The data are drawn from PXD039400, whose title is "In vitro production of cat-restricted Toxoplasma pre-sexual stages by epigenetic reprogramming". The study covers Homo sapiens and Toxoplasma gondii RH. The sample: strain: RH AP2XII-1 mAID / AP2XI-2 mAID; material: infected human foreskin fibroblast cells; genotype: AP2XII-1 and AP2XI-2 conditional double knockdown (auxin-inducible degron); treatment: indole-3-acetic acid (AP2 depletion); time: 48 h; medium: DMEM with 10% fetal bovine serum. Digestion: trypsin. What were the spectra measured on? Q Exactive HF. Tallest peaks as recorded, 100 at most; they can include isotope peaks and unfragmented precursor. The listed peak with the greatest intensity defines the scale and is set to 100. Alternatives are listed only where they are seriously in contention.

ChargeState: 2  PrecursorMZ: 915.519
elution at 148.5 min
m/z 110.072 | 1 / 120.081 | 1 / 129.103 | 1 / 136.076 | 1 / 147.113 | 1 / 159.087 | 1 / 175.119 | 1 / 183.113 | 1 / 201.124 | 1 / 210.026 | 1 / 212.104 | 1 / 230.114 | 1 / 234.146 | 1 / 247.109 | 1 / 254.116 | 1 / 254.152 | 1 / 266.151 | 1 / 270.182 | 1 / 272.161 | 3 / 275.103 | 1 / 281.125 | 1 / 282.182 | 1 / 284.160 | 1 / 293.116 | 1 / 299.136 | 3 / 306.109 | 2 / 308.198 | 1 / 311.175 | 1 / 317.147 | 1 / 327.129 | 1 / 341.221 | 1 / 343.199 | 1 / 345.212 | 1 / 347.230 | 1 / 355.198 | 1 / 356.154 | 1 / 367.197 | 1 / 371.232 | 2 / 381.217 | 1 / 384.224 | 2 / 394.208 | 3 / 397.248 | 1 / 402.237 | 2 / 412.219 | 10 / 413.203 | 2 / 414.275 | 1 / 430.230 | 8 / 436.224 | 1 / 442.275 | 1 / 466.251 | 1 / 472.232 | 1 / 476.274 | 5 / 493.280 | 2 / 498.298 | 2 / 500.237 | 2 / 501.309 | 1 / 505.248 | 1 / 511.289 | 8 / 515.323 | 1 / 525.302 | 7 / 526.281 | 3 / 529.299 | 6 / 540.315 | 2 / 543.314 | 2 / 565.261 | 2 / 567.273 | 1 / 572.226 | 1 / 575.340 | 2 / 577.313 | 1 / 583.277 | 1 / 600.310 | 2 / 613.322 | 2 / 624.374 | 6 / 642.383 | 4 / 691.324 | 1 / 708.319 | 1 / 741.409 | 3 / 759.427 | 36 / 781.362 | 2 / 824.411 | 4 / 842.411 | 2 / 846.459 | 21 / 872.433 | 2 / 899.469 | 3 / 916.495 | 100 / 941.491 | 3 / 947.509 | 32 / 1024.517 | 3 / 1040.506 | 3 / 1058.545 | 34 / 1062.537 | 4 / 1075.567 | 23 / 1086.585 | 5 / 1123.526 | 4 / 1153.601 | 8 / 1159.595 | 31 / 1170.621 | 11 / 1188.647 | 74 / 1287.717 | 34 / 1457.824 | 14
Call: ISATGLVLQTSPSVELSK
Assignment confidence: 99%
Monoisotopic mass: 1829.0146 Da; Matched intensity: 58%; Bonds covered: 15 of 17; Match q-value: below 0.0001; Observed mass: 1829.023 Da; Order taken from the database: I1-S2, P12-S13
Assigned peaks:
| m/z | ion |
|---|---|
| 129.103 | y1-18 |
| 147.113 | y1 |
| 183.113 | b2-18 |
| 201.124 | b2 |
| 212.104 | int QT-18 |
| 230.114 | int QT |
| 234.146 | y2 |
| 254.152 | b3-18 |
| 266.151 | int PSV-18 |
| 270.182 | int GLV |
| 272.161 | b3 |
| 284.160 | int PSV |
| 299.136 | int QTS-18 |
| 317.147 | int QTS |
| 341.221 | int VLQ |
| 343.199 | int LQT |
| 347.230 | y3 |
| 355.198 | b4-18 |
| 371.232 | int TGLV |
| 402.237 | a5 |
| 412.219 | b5-18 |
| 413.203 | int PSVE |
| 430.230 | b5 |
| 476.274 | y4 |
| 515.323 | a6 |
| 525.302 | b6-18 |
| 543.314 | b6 |
| 575.340 | y5 |
| 613.322 | int PSVELS |
| 624.374 | b7-18 |
| 642.383 | b7 |
| 741.409 | y7-18 |
| 759.427 | y7 |
| 846.459 | y8 |
| 947.509 | y9 |
| 1058.545 | y10-17 |
| 1075.567 | y10 |
| 1188.647 | y11 |
| 1287.717 | y12 |
| 1457.824 | y14 |